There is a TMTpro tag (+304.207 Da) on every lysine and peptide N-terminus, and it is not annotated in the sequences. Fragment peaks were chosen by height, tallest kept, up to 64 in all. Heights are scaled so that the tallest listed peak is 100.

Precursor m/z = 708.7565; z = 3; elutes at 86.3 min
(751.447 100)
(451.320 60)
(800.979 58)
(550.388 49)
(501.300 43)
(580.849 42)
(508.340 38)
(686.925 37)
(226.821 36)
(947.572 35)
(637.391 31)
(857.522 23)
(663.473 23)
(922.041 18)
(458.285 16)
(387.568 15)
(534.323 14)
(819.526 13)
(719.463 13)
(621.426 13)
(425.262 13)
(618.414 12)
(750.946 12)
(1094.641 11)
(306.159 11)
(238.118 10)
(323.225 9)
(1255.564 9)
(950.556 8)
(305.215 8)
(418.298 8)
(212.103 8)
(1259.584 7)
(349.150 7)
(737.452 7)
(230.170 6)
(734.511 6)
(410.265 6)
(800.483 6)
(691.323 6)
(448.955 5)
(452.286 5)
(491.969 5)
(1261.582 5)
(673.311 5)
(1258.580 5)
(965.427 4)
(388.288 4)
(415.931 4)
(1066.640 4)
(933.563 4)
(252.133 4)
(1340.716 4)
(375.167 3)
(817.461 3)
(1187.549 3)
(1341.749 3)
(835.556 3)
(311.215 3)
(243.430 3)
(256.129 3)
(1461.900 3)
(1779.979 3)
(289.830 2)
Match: LTVTIDFPNPTIGK
Confidence in the match: 99%
Formula: C86[13C]14H164N18[15N]4O27
Calculated mass: 2123.2487 Da
Precursor error: -0.5 ppm
Explained intensity: 26%
Backbone bonds with an ion: 10 of 13
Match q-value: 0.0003
Protein match: UDP-3-O-acyl-N-acetylglucosamine deacetylase (lpxC, Q6MKC0)
Protein positions: 154-167
Observed mass: 2123.248 Da
Marked peaks: 451.320 y1 +K; 508.340 y2 +G; 621.426 y3 +I; 311.215 y3++; 819.526 y5 +PT; 410.265 y5++; 933.563 y6 +N; 418.298 b1 +L; 618.414 b3 +TV; 719.463 b4 +T; 947.572 b6 +ID; 1094.641 b7 +F; 458.285 y6-H2O++; 1066.640 a7; 305.215 tag ion

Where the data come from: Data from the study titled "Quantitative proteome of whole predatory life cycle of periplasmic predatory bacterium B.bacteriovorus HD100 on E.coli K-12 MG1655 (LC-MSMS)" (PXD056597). Organism of origin: Bdellovibrio bacteriovorus HD100. The sample: strain: HD100 and K-12 MG1655; material: cell pellet; genotype: wild type; medium: Ca/HEPES buffer. The protease here was trypsin. MS instrument: Orbitrap Fusion Lumos.